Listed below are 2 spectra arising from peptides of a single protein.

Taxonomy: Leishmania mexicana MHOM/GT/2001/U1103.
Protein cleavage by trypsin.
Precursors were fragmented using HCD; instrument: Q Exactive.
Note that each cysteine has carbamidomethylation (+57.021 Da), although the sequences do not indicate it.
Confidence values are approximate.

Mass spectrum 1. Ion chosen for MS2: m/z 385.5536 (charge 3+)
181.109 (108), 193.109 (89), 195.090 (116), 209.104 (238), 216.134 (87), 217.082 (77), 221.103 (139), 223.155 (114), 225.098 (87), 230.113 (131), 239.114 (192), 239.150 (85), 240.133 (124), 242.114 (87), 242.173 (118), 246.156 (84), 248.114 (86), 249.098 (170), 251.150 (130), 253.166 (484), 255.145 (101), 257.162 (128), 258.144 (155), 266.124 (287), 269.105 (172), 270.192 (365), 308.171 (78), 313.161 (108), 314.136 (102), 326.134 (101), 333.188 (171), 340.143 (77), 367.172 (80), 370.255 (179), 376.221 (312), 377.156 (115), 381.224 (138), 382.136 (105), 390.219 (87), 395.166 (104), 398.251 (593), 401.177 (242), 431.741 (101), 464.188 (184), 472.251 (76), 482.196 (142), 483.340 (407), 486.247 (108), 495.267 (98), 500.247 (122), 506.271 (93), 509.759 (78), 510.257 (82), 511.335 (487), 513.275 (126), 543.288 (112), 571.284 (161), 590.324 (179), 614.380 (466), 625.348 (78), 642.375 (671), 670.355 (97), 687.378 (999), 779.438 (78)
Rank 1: LRQLMHTQK [99%]
Interpreted peaks:
b2-NH3 253.17
y2-H2O 257.16
y2-NH3 258.14
b2 270.19
int. HTQ 367.17
a3 370.26
y3 376.22
b3-NH3 381.22
b6^2 390.22
b3 398.25
b7-H2O^2 431.74
a4 483.34
y4-H2O 495.27
b4 511.34
y4 513.28
a5 614.38
b5-NH3 625.35
b5 642.38
b6 779.44

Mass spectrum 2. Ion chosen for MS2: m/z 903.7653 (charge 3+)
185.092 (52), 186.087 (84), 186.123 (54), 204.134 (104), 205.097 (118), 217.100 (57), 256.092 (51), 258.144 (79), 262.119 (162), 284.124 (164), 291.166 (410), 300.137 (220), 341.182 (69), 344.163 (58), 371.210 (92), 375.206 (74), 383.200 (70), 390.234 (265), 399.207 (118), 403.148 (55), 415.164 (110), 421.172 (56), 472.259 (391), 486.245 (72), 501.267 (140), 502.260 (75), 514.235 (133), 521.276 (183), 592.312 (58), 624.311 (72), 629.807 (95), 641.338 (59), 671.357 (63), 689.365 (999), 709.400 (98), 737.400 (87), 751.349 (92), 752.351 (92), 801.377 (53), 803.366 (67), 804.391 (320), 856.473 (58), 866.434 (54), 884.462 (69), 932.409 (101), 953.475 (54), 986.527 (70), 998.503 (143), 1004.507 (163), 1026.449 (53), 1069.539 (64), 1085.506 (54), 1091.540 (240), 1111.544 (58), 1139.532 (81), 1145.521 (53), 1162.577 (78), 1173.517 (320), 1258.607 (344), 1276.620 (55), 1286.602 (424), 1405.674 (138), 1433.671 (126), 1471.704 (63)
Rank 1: FGTDEPREPSGLFNASTVDPAMVSGK [99%]
Interpreted peaks:
int. PS 185.09
int. NA 186.09
y2-H2O 186.12
y2 204.13
b2 205.10
int. SGL 258.14
int. FN 262.12
int. DPA 284.12
y3 291.17
int. PAM 300.14
int. LFN 375.21
y4 390.23
int. PAMV 399.21
int. GTDE 403.15
int. DPAM 415.16
b4 421.17
y5 521.28
y6 592.31
int. PREPSG 624.31
y13-H2O^2 629.81
y7-H2O 671.36
y7 689.37
b7 803.37
y8 804.39
b8 932.41
y10 1004.51
y11 1091.54
a11 1145.52
y12 1162.58
b11 1173.52
y13-H2O 1258.61
y13 1276.62
b12 1286.60
y14-H2O 1405.67
b13 1433.67

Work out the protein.
Uncharacterized protein (LMXM_31_0350, E9B2F6).

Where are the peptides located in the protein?
LRQLMHTQK (209-217), FGTDEPREPSGLFNASTVDPAMVSGK (272-297).

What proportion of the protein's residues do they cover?
7% (35 of 467 residues).